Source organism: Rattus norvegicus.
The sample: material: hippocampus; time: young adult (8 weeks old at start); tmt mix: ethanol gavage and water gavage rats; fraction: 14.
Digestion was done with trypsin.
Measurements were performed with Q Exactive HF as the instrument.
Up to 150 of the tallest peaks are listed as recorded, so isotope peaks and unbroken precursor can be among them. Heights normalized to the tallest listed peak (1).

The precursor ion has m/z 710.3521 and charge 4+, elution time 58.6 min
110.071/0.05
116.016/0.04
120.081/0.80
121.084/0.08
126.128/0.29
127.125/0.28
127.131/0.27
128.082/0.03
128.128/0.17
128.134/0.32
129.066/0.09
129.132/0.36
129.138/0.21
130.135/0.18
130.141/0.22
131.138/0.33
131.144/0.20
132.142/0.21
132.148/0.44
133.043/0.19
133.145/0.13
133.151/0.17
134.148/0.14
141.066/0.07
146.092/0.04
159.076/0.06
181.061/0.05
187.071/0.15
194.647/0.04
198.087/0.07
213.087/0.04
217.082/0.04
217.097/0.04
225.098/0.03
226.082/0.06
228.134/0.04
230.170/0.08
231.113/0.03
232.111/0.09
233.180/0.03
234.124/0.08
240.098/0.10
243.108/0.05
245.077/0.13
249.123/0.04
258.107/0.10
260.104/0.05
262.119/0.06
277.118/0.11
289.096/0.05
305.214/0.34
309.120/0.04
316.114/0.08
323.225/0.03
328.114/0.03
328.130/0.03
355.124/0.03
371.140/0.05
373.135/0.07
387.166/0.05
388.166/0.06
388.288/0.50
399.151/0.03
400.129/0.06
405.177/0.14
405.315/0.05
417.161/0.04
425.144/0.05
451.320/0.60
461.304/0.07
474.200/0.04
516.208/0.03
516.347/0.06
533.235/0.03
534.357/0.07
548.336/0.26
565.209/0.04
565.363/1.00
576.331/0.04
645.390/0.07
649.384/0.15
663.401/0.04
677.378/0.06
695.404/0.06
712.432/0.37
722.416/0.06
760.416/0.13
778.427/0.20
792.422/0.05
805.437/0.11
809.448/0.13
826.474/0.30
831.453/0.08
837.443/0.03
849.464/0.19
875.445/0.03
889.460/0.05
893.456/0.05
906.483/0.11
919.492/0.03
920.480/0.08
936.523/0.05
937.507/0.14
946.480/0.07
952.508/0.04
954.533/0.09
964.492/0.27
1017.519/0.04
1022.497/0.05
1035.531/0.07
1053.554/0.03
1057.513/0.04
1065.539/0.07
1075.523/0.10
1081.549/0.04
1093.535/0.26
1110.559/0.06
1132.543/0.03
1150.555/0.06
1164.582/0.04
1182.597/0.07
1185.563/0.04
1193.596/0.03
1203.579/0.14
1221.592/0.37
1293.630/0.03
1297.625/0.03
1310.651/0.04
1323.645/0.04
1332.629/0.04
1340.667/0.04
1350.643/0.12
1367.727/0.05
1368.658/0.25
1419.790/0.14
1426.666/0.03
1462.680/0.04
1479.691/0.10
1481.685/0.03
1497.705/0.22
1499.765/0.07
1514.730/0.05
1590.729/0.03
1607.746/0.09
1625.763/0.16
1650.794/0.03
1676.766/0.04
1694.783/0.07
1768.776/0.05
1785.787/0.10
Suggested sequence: ADETK[+304.2071]DEQFEQC[+57.0215]VQNFNK[+304.2071]
ID confidence: very high
Lower-ranked matches: none
Mods: a TMTpro tag on K5, carbamidomethylation on C12 and a TMTpro tag on K18; Elemental formula: C109[13C]14H190N28[15N]4O42S; Precursor error: +0.2 ppm; Intensity explained: 78%; Bond coverage: 16 of 17; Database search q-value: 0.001; Protein's organism: Rattus norvegicus; Order not shown by the fragments: A1-D2
Fragment ions: 120.081 [immonium F], 121.084 [immonium F isotope], 126.128 [tag reporter], 127.125 [tag reporter], 127.131 [tag reporter], 128.128 [tag reporter], 128.134 [tag reporter], 129.132 [tag reporter], 129.138 [tag reporter], 130.135 [tag reporter], 130.141 [tag reporter], 131.138 [tag reporter], 131.144 [tag reporter], 132.142 [tag reporter], 132.148 [tag reporter], 133.043 [immonium C(cam)], 133.145 [tag reporter], 133.151 [tag reporter], 134.148 [tag reporter], 159.076 [a2], 187.071 [b2], 217.082 [int DE-CO], 228.134 [int VQ], 232.111 [int C[+57.0215]V-CO], 234.124 [int NF-CO], 240.098 [int EQ-H2O], 243.108 [int QN], 245.077 [int DE], 249.123 [int FE-CO], 258.107 [int EQ], 260.104 [int C[+57.0215]V], 262.119 [int NF], 277.118 [int FE], 289.096 [int QC[+57.0215]], 305.214 [cleaved tag], 316.114 [b3], 355.124 [int DEQ-H2O], 373.135 [int DEQ], 387.166 [int EQF-H2O], 388.166 [int QC[+57.0215]V], 399.151 [b4-H2O], 405.177 [int EQF], 417.161 [b4], 451.320 [y1], 516.347 [int TK[+304.2071]-H2O], 533.235 [int QFEQ], 534.357 [int TK[+304.2071]], 548.336 [y2-NH3], 565.209 [int FEQC[+57.0215]], 565.363 [y2], 645.390 [int ETK[+304.2071]-H2O], 649.384 [int TK[+304.2071]D], 663.401 [int ETK[+304.2071]], 677.378 [int K[+304.2071]DE], 695.404 [y3-NH3], 712.432 [y3], 778.427 [int DETK[+304.2071]], 805.437 [int K[+304.2071]DEQ], 809.448 [y4-NH3], 826.474 [y4], 831.453 [b5-H2O], 849.464 [b5], 937.507 [y5-NH3], 946.480 [b6-H2O], 954.533 [y5], 964.492 [b6], 1065.539 [a7], 1075.523 [b7-H2O], 1093.535 [b7], 1193.596 [a8], 1203.579 [b8-H2O], 1221.592 [b8], 1340.667 [a9], 1350.643 [b9-H2O], 1368.658 [b9], 1479.691 [b10-H2O], 1497.705 [b10], 1607.746 [b11-H2O], 1625.763 [b11], 1768.776 [b12-NH3], 1785.787 [b12]